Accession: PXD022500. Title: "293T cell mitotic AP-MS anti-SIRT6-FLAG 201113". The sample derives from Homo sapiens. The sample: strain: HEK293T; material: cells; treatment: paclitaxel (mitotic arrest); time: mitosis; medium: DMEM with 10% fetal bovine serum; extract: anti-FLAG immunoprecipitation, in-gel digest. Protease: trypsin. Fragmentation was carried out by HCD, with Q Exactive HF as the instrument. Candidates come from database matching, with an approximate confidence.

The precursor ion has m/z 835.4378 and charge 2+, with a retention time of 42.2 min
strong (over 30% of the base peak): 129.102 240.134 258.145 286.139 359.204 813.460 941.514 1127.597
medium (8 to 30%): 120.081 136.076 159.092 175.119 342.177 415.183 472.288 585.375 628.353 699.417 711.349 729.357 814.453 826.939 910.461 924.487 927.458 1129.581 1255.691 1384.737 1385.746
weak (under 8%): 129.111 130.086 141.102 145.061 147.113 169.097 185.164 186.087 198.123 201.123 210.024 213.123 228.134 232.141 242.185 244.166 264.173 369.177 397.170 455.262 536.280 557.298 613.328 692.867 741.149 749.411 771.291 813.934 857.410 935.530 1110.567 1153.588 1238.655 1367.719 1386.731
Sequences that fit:
1. (+57.02)-DLEKWQNNLLPSR [more likely than not]
2. D(+57.02)LEKWQNNLLPSR [less likely]
The peaks do not settle the modification site.
Source protein: Small ribosomal subunit protein uS8 (RPS15A, P62244)
Precursor neutral mass: 1668.861 Da
Fragment assignments (top candidate): 145.061 = a1; 159.092 = imm(W); 175.119 = y1; 228.134 = internal NL; 258.145 = a2; 286.139 = b2; 342.177 = y3-NH3; 359.204 = y3; 397.170 = b3-H2O; 415.183 = b3; 455.262 = y4-NH3; 472.288 = y4; 585.375 = y5; 628.353 = y10++; 692.867 = y11++; 699.417 = y6; 711.349 = b5-H2O; 729.357 = b5; 749.411 = y12++; 813.460 = y7; 857.410 = b6; 924.487 = y8-NH3; 941.514 = y8; 1110.567 = y9-NH3; 1127.597 = y9; 1238.655 = y10-NH3; 1255.691 = y10; 1367.719 = y11-NH3; 1384.737 = y11; 1385.746 = y11 isotope